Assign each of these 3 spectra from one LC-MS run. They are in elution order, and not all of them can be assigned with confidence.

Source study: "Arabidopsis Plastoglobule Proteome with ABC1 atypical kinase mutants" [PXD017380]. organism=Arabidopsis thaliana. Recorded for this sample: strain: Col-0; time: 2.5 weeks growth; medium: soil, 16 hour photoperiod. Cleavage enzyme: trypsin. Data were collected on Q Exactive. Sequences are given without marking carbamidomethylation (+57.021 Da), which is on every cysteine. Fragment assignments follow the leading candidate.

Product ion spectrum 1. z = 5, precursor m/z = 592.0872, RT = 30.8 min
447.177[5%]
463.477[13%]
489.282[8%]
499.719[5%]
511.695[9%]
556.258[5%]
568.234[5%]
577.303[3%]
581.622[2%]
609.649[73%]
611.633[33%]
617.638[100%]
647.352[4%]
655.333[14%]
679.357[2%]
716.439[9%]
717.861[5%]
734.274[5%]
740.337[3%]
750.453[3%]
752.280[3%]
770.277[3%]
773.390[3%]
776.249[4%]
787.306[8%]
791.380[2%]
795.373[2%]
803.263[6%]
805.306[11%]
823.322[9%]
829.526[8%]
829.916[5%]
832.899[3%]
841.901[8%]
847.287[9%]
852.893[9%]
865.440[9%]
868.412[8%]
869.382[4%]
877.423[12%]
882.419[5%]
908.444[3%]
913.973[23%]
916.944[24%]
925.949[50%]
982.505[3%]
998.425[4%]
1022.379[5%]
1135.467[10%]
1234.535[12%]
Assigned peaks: y6 = 716.439; y7 +L = 829.526; y8 +E[Cation:Al] = 982.505; y15++ = 841.901; y16++ +A = 877.423; y17++ +P = 925.949; y17+++ = 617.638; y18+++ +L = 655.333; b8 = 752.280; b9 +A = 823.322; y15-H2O++ = 832.899; y16-H2O++ = 868.412; y17-H2O++ = 916.944; b8-H2O = 734.274; b9-H2O = 805.306
ID: GGSTGYDNAVALPAGGRGDEEELVKENVK with an aluminium ion in place of three protons (+23.958 Da); the site is not settled
Match confidence: 40%
Next best: other, probability 60%

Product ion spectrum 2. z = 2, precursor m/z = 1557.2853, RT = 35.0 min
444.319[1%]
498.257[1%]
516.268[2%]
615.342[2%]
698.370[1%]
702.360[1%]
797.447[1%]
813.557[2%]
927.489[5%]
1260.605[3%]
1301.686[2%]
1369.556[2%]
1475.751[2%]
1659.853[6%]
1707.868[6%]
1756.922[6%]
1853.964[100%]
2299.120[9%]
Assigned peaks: y4 = 444.319; y7 +KQI = 813.557; y13 = 1301.686; y15 +SS = 1475.751; y17 +PS = 1659.853; y18 +P = 1756.922; y19 +P = 1853.964; y19++ = 927.489; y24 = 2299.120; b5 = 516.268; b6 +V = 615.342; b7 +S = 702.360; b13 = 1260.605; b5-H2O = 498.257; b8-H2O = 797.447
ID: SSLVEVSIGGESDPPPSSSGSGGDDKQIALLK
Match confidence: 90%
PTMs: none; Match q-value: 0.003

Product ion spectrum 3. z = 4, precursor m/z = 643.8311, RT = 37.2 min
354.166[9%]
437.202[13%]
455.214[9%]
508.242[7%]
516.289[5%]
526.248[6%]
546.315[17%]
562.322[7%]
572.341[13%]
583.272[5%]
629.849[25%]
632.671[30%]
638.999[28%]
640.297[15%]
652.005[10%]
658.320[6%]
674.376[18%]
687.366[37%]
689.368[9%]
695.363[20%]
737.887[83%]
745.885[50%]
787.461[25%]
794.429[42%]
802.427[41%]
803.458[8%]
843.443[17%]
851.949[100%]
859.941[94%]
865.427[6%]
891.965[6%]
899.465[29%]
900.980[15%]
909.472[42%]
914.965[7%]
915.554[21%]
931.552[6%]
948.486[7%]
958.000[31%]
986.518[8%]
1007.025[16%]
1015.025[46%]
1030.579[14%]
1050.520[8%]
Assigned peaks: y4 = 546.315; y5 +Q = 674.376; y6 +L = 787.461; y7 +K = 915.554; y8 +D = 1030.579; y9++ +L = 572.341; y10++ +D = 629.849; y11++ +D = 687.366; y12++ +T = 737.887; y13++ +L = 794.429; y14++ +D = 851.949; y16++ +P[Oxidation]V = 958.000; y16+++ = 638.999; y17++ +G = 986.518; y18++ +G = 1015.025; b3-H2O = 354.166; b4-H2O = 455.214; b5-H2O = 526.248; b6-H2O = 583.272; b7-H2O = 640.297
ID: ELETAGGP[Oxidation]VDLTDDLDKLQGKWR
Match confidence: 40%
Next best: other, probability 60%